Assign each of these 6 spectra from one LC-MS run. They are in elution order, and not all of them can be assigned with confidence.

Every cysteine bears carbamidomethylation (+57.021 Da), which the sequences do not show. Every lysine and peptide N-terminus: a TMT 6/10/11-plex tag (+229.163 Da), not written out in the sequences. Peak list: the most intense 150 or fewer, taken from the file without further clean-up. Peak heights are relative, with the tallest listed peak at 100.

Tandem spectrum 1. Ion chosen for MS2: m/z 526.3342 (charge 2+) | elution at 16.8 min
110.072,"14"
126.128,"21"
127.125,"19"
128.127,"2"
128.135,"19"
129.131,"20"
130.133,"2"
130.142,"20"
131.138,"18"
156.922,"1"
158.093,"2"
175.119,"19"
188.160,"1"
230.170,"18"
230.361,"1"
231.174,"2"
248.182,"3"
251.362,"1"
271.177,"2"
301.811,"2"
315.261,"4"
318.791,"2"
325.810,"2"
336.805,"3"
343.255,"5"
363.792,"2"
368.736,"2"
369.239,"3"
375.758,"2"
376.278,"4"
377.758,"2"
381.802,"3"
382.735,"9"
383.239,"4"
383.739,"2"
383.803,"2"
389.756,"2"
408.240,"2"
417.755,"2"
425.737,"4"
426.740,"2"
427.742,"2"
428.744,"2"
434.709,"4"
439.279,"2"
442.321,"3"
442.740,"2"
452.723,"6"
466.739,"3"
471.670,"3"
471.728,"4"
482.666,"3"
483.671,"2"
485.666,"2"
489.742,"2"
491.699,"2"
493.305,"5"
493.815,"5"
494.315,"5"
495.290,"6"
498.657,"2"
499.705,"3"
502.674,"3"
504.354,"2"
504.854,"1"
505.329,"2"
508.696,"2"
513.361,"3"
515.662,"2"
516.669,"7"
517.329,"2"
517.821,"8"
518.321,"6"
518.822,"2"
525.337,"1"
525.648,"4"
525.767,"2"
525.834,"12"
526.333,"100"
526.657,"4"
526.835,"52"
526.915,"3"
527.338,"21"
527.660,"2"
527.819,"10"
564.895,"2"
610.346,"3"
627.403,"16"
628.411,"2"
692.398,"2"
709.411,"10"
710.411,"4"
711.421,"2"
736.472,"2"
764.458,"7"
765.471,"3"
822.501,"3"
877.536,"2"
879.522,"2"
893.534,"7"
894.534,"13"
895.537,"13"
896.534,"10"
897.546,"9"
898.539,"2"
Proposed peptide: IVANHIR [highly likely]
Modifications: only the fixed ones
Precursor mass error: +3.6 ppm
Bonds covered: 6 of 6
Taxon: Mus musculus
Marked peaks: immonium H = 110.072, reporter ion = 126.128, reporter ion = 127.125, reporter ion = 128.127, reporter ion = 128.135, reporter ion = 129.131, reporter ion = 130.133, reporter ion = 130.142, reporter ion = 131.138, y1-17 = 158.093, y1 = 175.119, cleaved tag = 230.170, cleaved tag isotope = 231.174, y2-17 = 271.177, a1 = 315.261, b1 = 343.255, b5^2+ = 382.735, b5^2+ isotope = 383.239, b5^2+ 2nd isotope = 383.739, y3-17 = 408.240, b6^2+ = 439.279, b2 = 442.321, b3 = 513.361, parent-18^2+ = 517.329, parent-17^2+ = 517.821, parent-17^2+ isotope = 518.321, parent-17^2+ 2nd isotope = 518.822, parent^2+ = 526.333, parent^2+ isotope = 526.835, parent^2+ 2nd isotope = 527.338, y5 = 610.346, b4 = 627.403, b4 isotope = 628.411, y6 = 709.411, y6 isotope = 710.411, y6 2nd isotope = 711.421, a5 = 736.472, b5 = 764.458, b6 = 877.536

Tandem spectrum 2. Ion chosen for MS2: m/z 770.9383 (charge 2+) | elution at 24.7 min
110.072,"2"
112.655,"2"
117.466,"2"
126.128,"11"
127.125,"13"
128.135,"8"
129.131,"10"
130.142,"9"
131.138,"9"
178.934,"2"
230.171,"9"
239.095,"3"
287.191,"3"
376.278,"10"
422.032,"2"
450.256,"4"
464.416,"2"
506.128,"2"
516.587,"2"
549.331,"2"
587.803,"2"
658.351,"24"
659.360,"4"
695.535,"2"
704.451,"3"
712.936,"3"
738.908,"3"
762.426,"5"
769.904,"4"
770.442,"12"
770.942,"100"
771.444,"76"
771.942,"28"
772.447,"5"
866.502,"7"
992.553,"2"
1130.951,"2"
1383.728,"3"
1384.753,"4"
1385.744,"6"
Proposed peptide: GYVNSSSQIK [more likely than not]
Marked peaks: reporter ion = 126.128, reporter ion = 127.125, reporter ion = 128.135, reporter ion = 129.131, reporter ion = 130.142, reporter ion = 131.138, cleaved tag = 230.171, b1 = 287.191, y1 = 376.278, b2 = 450.256, b3 = 549.331, y4 = 704.451, parent-17^2+ = 762.426, parent^2+ = 770.942, parent^2+ isotope = 771.444, parent^2+ 2nd isotope = 771.942, parent^2+ 3rd isotope = 772.447, y7 = 992.553

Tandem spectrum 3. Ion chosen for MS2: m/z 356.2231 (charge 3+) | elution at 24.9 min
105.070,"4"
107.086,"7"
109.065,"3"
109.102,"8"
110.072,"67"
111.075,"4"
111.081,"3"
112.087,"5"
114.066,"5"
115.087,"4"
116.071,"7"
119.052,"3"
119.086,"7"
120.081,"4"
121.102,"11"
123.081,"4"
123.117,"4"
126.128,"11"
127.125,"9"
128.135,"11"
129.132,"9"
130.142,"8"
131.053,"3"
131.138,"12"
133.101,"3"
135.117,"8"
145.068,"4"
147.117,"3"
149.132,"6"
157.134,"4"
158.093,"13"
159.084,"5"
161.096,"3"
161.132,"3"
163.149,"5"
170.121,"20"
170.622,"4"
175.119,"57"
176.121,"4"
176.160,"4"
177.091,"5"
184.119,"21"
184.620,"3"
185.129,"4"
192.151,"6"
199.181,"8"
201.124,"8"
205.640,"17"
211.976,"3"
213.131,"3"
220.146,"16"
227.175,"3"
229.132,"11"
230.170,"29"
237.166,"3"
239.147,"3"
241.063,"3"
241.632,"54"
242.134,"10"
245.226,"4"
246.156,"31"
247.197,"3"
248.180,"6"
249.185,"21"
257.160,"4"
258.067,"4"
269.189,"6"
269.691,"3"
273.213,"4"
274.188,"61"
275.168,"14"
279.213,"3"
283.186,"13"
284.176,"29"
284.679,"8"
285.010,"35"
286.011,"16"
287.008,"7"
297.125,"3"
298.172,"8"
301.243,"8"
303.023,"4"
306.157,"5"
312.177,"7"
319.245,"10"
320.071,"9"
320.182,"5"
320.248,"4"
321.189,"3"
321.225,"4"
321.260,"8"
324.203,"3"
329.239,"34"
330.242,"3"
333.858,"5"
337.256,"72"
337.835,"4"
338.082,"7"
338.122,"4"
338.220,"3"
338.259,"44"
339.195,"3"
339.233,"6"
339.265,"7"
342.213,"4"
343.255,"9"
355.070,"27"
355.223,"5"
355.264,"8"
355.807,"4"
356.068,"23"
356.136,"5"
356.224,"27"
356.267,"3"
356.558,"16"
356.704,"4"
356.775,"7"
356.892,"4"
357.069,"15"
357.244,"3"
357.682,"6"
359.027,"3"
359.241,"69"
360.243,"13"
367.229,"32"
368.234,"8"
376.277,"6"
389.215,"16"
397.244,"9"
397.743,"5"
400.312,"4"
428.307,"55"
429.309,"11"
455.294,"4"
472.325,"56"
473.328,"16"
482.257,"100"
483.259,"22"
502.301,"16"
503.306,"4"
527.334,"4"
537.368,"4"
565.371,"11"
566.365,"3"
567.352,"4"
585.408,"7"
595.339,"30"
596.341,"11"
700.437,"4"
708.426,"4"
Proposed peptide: HDLLLAR [almost certain]
Modifications: only the fixed ones
Precursor mass error: -2.2 ppm
Bonds covered: 6 of 6
Taxon: Mus musculus
Marked peaks: immonium H = 110.072, immonium H isotope = 111.075, immonium R-17 = 112.087, reporter ion = 126.128, reporter ion = 127.125, reporter ion = 128.135, reporter ion = 129.132, reporter ion = 130.142, reporter ion = 131.138, LA-28 internal = 157.134, y1-17 = 158.093, y1 = 175.119, y1 isotope = 176.121, b1^2+ = 184.119, b1^2+ isotope = 184.620, LA internal = 185.129, LL-28 internal = 199.181, LL internal = 227.175, y2-17 = 229.132, cleaved tag = 230.170, b2^2+ = 241.632, b2^2+ isotope = 242.134, y2 = 246.156, b3^2+ = 298.172, a1 = 339.233, y3-17 = 342.213, parent^3+ = 356.224, parent^3+ isotope = 356.558, parent^3+ 2nd isotope = 356.892, y3 = 359.241, y3 isotope = 360.243, b1 = 367.229, b1 isotope = 368.234, y4-17 = 455.294, y4 = 472.325, y4 isotope = 473.328, b2 = 482.257, b2 isotope = 483.259, y5 = 585.408, b3 = 595.339, b3 isotope = 596.341, y6 = 700.437, b4 = 708.426

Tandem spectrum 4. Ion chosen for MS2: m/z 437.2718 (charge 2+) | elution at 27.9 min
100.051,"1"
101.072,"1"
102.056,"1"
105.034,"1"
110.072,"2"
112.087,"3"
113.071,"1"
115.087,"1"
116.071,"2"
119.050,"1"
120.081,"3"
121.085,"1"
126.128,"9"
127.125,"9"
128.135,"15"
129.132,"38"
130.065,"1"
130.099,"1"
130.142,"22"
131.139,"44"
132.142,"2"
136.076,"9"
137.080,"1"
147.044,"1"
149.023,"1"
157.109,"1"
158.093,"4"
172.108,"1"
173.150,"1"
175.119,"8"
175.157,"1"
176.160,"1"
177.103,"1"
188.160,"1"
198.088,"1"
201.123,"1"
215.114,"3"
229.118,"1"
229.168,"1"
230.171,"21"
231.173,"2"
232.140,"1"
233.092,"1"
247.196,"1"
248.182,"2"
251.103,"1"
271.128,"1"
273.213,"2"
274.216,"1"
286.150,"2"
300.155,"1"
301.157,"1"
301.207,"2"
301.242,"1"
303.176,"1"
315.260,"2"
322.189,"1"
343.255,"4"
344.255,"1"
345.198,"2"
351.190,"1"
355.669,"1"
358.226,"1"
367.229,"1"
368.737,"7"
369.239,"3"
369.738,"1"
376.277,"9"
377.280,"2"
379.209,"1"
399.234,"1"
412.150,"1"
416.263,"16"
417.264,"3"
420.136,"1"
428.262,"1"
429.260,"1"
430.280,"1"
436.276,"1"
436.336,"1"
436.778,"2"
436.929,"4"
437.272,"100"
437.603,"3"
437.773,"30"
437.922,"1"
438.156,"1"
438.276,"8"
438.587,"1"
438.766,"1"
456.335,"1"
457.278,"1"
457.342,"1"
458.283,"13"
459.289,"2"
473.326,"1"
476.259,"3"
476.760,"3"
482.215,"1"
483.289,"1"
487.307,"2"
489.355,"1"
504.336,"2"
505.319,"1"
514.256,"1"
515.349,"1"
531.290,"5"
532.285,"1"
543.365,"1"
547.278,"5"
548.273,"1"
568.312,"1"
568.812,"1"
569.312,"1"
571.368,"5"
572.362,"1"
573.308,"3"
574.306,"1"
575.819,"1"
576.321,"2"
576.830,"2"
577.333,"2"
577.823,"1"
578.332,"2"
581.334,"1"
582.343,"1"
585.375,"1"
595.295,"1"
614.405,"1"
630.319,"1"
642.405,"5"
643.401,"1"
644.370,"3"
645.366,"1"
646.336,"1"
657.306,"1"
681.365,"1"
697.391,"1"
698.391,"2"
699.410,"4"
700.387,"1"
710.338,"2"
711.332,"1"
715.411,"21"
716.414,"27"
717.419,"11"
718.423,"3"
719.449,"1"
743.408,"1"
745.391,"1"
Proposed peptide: no confident match

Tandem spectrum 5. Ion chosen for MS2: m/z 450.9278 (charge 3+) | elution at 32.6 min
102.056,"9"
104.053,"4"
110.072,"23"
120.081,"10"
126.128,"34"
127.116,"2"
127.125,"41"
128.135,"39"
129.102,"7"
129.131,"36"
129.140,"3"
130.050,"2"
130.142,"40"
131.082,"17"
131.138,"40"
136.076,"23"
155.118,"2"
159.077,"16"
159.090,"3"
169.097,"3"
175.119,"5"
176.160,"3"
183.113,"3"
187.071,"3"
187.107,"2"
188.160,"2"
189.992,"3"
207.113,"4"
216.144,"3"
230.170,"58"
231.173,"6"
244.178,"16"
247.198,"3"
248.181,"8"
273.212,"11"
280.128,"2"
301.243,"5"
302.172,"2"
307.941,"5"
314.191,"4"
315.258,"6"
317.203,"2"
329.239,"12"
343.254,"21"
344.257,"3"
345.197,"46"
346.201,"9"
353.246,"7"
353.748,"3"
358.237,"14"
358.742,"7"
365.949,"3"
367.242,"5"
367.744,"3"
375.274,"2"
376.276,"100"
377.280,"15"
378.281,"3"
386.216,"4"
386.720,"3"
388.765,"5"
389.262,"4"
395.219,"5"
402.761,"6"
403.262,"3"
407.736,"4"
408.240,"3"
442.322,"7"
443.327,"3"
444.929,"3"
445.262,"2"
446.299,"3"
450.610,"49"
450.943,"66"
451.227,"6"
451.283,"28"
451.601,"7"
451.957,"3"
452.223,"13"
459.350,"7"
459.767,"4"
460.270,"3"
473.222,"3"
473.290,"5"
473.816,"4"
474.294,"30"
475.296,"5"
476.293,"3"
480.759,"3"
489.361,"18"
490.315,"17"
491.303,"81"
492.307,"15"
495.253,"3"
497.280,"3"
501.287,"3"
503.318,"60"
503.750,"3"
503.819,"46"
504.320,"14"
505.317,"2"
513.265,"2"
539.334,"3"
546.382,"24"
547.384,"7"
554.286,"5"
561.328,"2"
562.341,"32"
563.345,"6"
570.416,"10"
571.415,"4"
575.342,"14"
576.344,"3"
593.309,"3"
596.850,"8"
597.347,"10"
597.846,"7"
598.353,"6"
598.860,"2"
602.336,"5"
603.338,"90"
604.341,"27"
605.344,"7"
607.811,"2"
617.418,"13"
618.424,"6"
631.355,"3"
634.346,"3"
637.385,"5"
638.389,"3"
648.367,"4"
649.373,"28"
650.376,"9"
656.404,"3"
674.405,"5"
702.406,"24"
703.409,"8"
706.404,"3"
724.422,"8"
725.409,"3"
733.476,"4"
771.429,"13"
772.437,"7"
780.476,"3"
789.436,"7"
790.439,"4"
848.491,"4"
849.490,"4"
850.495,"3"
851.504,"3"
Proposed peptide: LMEVSADK [almost certain]
Modifications: only the fixed ones
Precursor mass error: -1.1 ppm
Bonds covered: 7 of 7
Taxon: Mus musculus
Marked peaks: immonium E = 102.056, immonium M = 104.053, reporter ion = 126.128, reporter ion = 127.125, reporter ion = 128.135, reporter ion = 129.131, reporter ion = 129.140, reporter ion = 130.142, SA-28 internal = 131.082, reporter ion = 131.138, SA internal = 159.077, VS-18 internal = 169.097, AD internal = 187.071, VS internal = 187.107, cleaved tag = 230.170, cleaved tag isotope = 231.173, a1 = 315.258, b1 = 343.254, b1 isotope = 344.257, y1 = 376.276, y1 isotope = 377.280, y1 2nd isotope = 378.281, parent-18^3+ = 444.929, parent-18^3+ isotope = 445.262, a2 = 446.299, y2-18 = 473.290, b2 = 474.294, b2 isotope = 475.296, y2 = 491.303, y2 isotope = 492.307, y3 = 562.341, y3 isotope = 563.345, a3 = 575.342, a3 isotope = 576.344, b3 = 603.338, b3 isotope = 604.341, b3 2nd isotope = 605.344, y4 = 649.373, y4 isotope = 650.376, b4 = 702.406, b4 isotope = 703.409, b5-18 = 771.429, b5-18 isotope = 772.437, b5 = 789.436, b5 isotope = 790.439

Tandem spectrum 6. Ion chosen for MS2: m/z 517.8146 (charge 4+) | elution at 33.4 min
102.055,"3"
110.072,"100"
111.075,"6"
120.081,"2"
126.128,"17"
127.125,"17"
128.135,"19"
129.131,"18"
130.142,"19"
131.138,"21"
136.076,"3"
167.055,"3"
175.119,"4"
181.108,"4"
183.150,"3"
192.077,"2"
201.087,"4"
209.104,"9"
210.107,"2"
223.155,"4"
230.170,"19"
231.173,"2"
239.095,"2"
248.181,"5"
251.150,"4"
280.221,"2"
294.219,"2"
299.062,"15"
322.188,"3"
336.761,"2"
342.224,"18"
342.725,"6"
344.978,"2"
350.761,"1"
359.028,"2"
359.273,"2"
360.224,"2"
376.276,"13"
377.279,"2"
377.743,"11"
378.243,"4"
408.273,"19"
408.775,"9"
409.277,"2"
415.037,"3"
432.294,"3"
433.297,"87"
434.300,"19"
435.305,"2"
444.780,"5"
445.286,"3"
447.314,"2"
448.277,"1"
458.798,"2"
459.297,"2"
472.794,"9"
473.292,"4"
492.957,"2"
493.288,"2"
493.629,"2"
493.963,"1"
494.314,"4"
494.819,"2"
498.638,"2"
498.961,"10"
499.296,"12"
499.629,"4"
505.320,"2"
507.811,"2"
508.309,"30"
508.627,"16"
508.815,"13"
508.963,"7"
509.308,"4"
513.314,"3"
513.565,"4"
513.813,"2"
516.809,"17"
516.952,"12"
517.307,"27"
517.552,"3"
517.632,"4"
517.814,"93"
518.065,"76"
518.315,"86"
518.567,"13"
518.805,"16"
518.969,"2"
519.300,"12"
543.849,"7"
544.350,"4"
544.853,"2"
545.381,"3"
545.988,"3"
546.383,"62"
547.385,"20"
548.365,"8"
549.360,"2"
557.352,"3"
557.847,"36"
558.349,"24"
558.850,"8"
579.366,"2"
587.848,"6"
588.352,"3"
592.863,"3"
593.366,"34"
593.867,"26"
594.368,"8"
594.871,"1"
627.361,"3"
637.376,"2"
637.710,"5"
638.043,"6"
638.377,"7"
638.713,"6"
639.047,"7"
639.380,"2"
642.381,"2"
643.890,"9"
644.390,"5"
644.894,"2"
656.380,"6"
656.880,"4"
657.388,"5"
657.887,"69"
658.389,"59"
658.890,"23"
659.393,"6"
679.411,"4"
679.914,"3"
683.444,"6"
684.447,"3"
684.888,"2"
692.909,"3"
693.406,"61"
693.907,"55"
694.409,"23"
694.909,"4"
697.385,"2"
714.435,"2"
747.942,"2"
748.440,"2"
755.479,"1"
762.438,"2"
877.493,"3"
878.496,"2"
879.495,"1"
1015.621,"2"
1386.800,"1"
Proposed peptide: KLDEAVAEAHLGK [almost certain]
Modifications: only the fixed ones
Precursor mass error: -0.2 ppm
Bonds covered: 12 of 12
Marked peaks: immonium E = 102.055, immonium H = 110.072, immonium H isotope = 111.075, reporter ion = 126.128, reporter ion = 127.125, reporter ion = 128.135, reporter ion = 129.131, reporter ion = 130.142, reporter ion = 131.138, AH-28 internal = 181.108, EA internal = 201.087, AH internal = 209.104, AH internal isotope = 210.107, HL-28 internal = 223.155, cleaved tag = 230.170, cleaved tag isotope = 231.173, HL internal = 251.150, b1^2+ = 294.219, AHL internal = 322.188, y4^2+ = 342.224, y4^2+ isotope = 342.725, b2^2+ = 350.761, y1 = 376.276, y1 isotope = 377.279, y5^2+ = 377.743, y5^2+ isotope = 378.243, b3^2+ = 408.273, b3^2+ isotope = 408.775, b3^2+ 2nd isotope = 409.277, y2 = 433.297, y2 isotope = 434.300, y2 2nd isotope = 435.305, b4^2+ = 472.794, b4^2+ isotope = 473.292, b5^2+ = 508.309, b5^2+ isotope = 508.815, parent-18^4+ = 513.314, parent-18^4+ isotope = 513.565, parent-18^4+ 2nd isotope = 513.813, parent^4+ = 517.814, parent^4+ isotope = 518.065, parent^4+ 2nd isotope = 518.315, parent^4+ 3rd isotope = 518.567, b11^3+ = 545.988, y3 = 546.383, y3 isotope = 547.385, b6^2+ = 557.847, b6^2+ isotope = 558.349, b6^2+ 2nd isotope = 558.850, b7^2+ = 593.366, b7^2+ isotope = 593.867, b7^2+ 2nd isotope = 594.368, b7^2+ 3rd isotope = 594.871, y10^2+ = 627.361, b8^2+ = 657.887, b8^2+ isotope = 658.389, b8^2+ 2nd isotope = 658.890, b8^2+ 3rd isotope = 659.393, y4 = 683.444, y4 isotope = 684.447, b9-17^2+ = 684.888, b9^2+ = 693.406, b9^2+ isotope = 693.907, b9^2+ 2nd isotope = 694.409, b9^2+ 3rd isotope = 694.909, b5 = 1015.621

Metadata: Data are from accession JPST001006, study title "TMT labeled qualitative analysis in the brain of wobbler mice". The specimen is from Mus musculus. Conditions of this sample: material: brain; tmt mix: wobbler and wild type; fraction: 12. Digestion: trypsin. The measurements were made on Q Exactive.